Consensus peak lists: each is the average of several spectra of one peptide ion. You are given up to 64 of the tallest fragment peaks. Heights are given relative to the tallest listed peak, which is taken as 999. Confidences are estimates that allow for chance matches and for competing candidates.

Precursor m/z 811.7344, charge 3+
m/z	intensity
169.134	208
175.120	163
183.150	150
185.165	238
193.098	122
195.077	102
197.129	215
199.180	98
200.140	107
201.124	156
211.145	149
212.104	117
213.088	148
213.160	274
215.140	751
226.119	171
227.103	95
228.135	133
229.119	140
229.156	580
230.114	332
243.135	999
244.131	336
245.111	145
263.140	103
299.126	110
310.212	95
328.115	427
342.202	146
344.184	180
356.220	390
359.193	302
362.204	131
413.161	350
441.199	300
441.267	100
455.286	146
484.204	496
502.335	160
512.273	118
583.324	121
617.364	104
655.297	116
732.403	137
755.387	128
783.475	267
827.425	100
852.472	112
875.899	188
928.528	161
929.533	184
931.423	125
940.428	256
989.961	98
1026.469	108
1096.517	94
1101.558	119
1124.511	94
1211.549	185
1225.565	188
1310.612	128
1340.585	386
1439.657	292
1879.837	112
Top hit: IEIVVPDDIVDTC[+305.0682]VDTIIR (confident)
Modifications: glutathionylation on C13; Elemental formula: C103H173N25O38S2; Theoretical neutral mass: 2432.1815 Da; Matched intensity: 40%; Cleavages seen: 11 of 18; Source protein: Nitrogen regulatory protein P-II 1 (glnB, P0A9Z1); Taxon: Escherichia coli; Order taken from the database: I1-E2, P6-I9, C13-V14, T16-I18
What each peak is:
175.120	y1
215.140	a2
243.135	b2
328.115	int. PDD
342.202	int. EIV
356.220	b3
441.199	int. PDDI
441.267	int. EIVV
455.286	b4
502.335	y4
617.364	y5
655.297	int. PDDIVD
931.423	y14-18(2+)
940.428	y14(2+)
989.961	y15(2+)
1124.511	y7
1225.565	y8
1340.585	y9
1439.657	y10
1879.837	y14

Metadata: Taxonomy: Escherichia coli. Acquired with HCD fragmentation.